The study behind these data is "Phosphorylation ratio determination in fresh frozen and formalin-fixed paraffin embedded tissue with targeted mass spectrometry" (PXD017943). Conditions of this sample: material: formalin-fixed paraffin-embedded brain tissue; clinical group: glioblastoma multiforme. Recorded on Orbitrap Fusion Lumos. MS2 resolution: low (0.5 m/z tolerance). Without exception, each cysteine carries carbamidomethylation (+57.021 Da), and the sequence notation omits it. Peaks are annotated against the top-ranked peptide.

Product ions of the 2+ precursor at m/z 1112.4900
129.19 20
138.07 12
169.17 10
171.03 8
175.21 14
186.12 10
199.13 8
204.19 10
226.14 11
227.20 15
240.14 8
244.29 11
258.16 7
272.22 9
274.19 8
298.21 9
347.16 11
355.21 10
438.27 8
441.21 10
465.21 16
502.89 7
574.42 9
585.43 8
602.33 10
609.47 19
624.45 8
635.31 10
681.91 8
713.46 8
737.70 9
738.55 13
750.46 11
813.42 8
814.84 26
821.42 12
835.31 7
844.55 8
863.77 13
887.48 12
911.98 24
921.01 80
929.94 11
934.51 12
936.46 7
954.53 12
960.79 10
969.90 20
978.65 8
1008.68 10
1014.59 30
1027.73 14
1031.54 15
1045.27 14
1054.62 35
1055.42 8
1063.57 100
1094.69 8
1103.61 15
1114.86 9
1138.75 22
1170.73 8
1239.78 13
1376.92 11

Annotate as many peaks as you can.
y1 at 175.21, y3 at 347.16, a4 at 355.21, y5 at 609.47, b6 at 635.31, y6 at 738.55, b7 at 750.46, y7-H3PO4 at 821.42, b8 at 887.48, y16-H3PO4 2+ at 921.01, y8-H3PO4 at 934.51, y17-H3PO4 2+ at 978.65, y17 2+ at 1027.73, p-H3PO4 2+ at 1063.57, p-H2O 2+ at 1103.61, y10-H3PO4 at 1138.75, y11-H3PO4 at 1239.78, y12-H3PO4 at 1376.92

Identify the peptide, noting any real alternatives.
#1 VADPDHDHTGFLT(ph)EYVATR (almost certain)

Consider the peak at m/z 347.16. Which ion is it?
That peak, m/z 347.16, is y3: the last 3 residues (ATR), charge 1+.

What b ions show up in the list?
b6, b7 and b8.